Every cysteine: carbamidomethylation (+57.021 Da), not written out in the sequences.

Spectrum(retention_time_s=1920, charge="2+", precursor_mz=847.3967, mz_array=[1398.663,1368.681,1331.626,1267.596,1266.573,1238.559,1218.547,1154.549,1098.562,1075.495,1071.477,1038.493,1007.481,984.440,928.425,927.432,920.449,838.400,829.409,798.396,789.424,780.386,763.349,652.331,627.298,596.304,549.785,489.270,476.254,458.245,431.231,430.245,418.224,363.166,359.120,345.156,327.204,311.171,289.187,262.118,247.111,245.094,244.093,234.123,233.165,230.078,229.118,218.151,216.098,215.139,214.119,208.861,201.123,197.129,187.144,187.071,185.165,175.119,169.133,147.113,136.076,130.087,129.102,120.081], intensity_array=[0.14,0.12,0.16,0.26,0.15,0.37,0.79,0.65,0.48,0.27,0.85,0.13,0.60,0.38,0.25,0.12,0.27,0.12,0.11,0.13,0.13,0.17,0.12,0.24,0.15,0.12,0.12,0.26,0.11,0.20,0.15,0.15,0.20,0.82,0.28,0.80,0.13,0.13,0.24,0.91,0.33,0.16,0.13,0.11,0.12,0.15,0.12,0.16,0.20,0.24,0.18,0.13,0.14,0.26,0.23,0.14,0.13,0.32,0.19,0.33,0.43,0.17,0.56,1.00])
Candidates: {"FNTLFSGM(ox)QYAEAAK": 0.99}
Formula: C76H112N18O24S | Backbone bonds with an ion: 13 of 14 | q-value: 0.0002 | Order not shown by the fragments: F1-N2
Identified fragments: imm F 120.081; b2 262.118; y10 1071.477; b3 363.166; b3-H2O 345.156; y11 1218.547; y11-CH4SO 1154.549; y10-CH4SO 1007.481; y1-H2O 129.102; imm Y 136.076; y9 984.440; y1 147.113; y9-CH4SO 920.449; int. TL-H2O 197.129; y5 489.270; int. TL 215.139; y6 652.331; y3 289.187; int. TL-CO 187.144; int. NT 216.098; b4-H2O 458.245; y4 418.224; y1-NH3 130.087; y7 780.386; y2 218.151; y12 1331.626; b2-NH3 245.094; y2-NH3 201.123; y8 927.432; p-H2O 2+ 838.400; y13-CH4SO 1368.681; y7-NH3 763.349; b4 476.254; a2 234.123

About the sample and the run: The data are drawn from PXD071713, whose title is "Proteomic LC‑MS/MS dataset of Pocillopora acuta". The origin of the sample is Pocillopora acuta. The peptides result from digestion with trypsin. The peptide ions were fragmented by HCD; the mass spectrometer was Q Exactive HF.